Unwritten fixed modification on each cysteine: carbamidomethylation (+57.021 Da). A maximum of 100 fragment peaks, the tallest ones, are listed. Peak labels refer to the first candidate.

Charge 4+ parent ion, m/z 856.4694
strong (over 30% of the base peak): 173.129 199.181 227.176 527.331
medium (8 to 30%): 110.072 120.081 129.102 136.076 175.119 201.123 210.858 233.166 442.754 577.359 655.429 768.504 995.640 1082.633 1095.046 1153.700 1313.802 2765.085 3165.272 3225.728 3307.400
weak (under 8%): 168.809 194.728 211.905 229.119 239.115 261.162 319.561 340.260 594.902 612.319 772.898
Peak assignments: y1 +R = 175.119; y5 = 527.331; y6 +K = 655.429; y7 +L = 768.504; y9 +NL = 995.640; y11 +AS = 1153.700; y11^2+ = 577.359; b2 +II = 227.176; b3 +L = 340.260; a2 = 199.181; internal ID-28 = 201.123; internal ID = 229.119; internal LF-28 = 233.166; internal HT = 239.115; internal LF = 261.162; H immonium = 110.072; F immonium = 120.081
Peptide call: IILFIDELHTLVGAGASEGSMDASNLLKPALAR, weak; IILFIDELHTIVGAGASEGSMDASNLLKPALAR, weak

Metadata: Digestion was done with trypsin. The instrument was Q Exactive.